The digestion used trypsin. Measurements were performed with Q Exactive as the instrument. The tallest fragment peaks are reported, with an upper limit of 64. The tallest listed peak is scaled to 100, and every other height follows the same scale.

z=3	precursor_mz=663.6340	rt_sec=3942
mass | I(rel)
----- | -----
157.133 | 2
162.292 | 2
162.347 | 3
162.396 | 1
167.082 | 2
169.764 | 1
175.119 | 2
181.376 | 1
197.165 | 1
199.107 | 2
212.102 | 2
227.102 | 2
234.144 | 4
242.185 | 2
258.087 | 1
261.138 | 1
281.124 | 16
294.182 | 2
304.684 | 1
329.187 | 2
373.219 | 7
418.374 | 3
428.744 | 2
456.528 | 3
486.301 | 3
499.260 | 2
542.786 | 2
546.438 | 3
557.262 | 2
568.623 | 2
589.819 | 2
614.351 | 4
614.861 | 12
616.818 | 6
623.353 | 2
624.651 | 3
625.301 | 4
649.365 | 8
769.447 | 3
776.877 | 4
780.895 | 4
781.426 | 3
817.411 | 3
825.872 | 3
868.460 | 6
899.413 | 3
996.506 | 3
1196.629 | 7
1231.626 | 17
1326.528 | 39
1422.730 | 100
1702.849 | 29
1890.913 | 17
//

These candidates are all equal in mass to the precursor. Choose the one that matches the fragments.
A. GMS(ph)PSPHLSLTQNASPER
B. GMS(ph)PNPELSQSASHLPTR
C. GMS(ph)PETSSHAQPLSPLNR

B
b and y ions matched to peaks: 2 for A, 10 for B and 2 for C.

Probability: 0.99
Explained peaks: 175.12 = y1, 373.22 = y3, 486.30 = y4, 623.35 = y5, 781.43 = y7, 868.46 = y8, 996.51 = y9, 1196.63 = y11, 1422.73 = y13, 817.41 = y15++, 589.82 = y11-H2O++, 1702.85 = y16-H3PO4, 258.09 = b3-H3PO4, 199.11 = int PT, 212.10 = int PN, 227.10 = int PE